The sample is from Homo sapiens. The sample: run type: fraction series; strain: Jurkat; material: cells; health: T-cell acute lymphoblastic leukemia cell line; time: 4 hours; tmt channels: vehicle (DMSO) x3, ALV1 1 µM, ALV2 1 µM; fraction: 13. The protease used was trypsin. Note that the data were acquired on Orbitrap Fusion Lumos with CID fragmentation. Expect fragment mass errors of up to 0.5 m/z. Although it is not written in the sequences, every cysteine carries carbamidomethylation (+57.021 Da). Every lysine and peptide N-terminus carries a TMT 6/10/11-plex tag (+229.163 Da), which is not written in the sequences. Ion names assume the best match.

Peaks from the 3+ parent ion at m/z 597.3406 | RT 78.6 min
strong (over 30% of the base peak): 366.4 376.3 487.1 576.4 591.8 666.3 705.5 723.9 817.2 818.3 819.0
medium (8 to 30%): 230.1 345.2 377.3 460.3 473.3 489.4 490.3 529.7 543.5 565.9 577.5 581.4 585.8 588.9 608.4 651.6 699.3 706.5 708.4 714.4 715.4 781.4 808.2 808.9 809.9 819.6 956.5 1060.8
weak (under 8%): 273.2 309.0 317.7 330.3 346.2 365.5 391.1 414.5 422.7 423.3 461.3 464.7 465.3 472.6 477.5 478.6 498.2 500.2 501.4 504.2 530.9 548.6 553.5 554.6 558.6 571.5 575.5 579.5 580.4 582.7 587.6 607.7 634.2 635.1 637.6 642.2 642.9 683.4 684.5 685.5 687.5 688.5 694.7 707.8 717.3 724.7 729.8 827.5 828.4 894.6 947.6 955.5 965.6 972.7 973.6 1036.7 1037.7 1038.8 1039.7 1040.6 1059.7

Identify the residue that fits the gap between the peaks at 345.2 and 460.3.
A difference of 115.1 is observed; it matches aspartate (D), residue mass 115.0.

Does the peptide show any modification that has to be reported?
None.

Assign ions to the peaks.
345.2 b1
366.4 b4++
376.3 y1
377.3 y1 13C
460.3 b2
487.1 b6++
489.4 y2
543.5 b7++
576.4 y3
651.6 b9++
666.3 y9++
687.5 y4-H2O
705.5 y4
706.5 y4 13C
714.4 b4-NH3
1059.7 y7

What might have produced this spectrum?
* DDRDLQIESLK: high